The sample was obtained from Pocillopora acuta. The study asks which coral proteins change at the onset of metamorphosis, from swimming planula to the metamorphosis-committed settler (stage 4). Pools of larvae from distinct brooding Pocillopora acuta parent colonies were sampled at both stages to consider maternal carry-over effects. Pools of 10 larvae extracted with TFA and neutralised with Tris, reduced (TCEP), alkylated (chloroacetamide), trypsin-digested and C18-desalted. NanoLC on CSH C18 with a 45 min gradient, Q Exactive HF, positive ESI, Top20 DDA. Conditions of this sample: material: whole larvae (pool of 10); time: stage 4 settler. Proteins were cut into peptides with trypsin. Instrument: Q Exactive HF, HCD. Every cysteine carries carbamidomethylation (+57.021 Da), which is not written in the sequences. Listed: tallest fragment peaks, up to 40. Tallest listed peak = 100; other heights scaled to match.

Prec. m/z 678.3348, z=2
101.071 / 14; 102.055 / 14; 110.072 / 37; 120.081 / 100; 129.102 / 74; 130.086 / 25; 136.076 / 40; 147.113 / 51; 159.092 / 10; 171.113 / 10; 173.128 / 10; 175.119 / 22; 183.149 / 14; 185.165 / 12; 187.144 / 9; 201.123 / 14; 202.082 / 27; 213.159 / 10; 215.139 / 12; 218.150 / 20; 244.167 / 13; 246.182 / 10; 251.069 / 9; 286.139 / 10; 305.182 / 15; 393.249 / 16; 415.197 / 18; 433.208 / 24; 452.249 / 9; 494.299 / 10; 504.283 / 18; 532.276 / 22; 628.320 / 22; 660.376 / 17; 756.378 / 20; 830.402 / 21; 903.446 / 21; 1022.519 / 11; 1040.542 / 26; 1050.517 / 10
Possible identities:
* NSNPISSFGSFAK - confident, 99%
Elemental formula: C60H90N16O20
Precursor mass error: +2.4 ppm
Matched intensity: 46%
Backbone bonds with an ion: 6 of 12
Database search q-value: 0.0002
Neutral mass: 1354.655 Da
Peak labels:
F immonium: 120.081
y1-18: 129.102
y1-17: 130.086
y1: 147.113
y2-17: 201.123
b2: 202.082
y2: 218.150
y4: 452.249
int(PISSF): 532.276
y8: 830.402
y10: 1040.542